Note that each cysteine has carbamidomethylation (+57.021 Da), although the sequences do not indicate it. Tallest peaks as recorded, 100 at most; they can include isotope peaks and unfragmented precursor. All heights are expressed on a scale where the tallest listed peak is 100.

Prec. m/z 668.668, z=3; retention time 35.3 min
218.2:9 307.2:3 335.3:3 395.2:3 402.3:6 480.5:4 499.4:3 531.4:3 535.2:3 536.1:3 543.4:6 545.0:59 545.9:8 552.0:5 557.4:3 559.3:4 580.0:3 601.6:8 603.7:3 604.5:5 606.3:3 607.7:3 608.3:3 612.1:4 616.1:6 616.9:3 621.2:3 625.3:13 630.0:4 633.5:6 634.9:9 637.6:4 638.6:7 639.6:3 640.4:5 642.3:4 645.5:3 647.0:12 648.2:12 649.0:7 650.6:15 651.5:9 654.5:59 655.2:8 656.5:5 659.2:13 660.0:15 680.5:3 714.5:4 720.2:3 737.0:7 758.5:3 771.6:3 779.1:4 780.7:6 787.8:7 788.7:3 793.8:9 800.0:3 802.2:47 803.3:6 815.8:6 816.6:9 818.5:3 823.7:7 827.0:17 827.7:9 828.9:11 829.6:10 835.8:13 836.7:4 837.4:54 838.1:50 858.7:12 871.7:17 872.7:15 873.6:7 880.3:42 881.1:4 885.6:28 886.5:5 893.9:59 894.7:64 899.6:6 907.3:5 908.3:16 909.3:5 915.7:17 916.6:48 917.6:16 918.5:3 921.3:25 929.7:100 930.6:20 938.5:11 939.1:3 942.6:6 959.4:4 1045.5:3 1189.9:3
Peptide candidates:
1. (carb)-GAYPGRAAEERGQSEAIAK (prob. 65%)
Ions assigned: y2 (218.2), a3 (307.2), b3 (335.3), y5 (531.4), y10^2 (545.0), b11^2 (601.6), y13^2 (680.5), y14^2 (758.5), b15^2 (802.2), b16-17^2 or b16-18^2 (828.9), y16^2 (835.8), b16^2 (837.4), b17^2 (893.9), b9 (916.6), b9 isotope (917.6), b18^2 (929.7), y9 (959.4), b10 (1045.5)

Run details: The specimen is from Bacillus subtilis subsp. subtilis str. 168. Protein cleavage by trypsin. MS2 fragmentation method: CID. Fragment tolerance: 0.5 m/z.